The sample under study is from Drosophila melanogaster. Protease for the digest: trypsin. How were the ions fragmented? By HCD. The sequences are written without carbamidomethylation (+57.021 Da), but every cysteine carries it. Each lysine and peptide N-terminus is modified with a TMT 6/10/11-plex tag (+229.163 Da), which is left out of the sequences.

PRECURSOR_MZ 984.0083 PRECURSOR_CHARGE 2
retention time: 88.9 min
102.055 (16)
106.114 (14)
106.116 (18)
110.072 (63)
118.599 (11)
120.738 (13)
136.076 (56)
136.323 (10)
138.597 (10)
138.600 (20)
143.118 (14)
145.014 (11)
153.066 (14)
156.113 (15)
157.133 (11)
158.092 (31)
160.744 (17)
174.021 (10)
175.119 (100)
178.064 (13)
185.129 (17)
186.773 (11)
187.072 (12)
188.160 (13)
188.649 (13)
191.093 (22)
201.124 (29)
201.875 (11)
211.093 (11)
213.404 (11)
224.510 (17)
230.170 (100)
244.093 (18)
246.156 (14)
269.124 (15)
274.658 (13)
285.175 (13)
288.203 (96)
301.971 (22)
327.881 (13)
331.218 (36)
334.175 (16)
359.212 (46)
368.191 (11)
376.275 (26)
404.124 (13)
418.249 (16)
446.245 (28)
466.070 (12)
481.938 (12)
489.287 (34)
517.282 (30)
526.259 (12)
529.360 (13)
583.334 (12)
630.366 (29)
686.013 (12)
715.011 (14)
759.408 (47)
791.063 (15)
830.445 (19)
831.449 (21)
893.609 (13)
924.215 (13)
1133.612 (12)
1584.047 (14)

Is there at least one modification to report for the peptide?
No, there is none to report.

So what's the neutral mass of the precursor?
Take the m/z, subtract 1.00728, multiply what remains by 2, and you get 1966.002 Da.

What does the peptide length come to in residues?
The peptide has 15 residues.

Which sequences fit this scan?
ESALEAIGYICQDIR (very high)

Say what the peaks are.
102.055 (E immonium) | 136.076 (Y immonium) | 158.092 (y1-NH3) | 175.119 (y1) | 230.170 (intact tag) | 288.203 (y2) | 331.218 (a1) | 334.175 (IGY internal) | 359.212 (b1) | 404.124 (CQD internal) | 418.249 (a2) | 446.245 (b2) | 489.287 (a3) | 517.282 (b3) | 630.366 (b4) | 759.408 (b5) | 830.445 (b6)

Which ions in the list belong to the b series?
b1, b2, b3, b4, b5 and b6.

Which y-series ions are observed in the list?
y1 and y2.

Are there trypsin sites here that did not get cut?
No missed cleavages.

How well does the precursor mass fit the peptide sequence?
The m/z calculates to 984.0089, so the error is -0.6 ppm.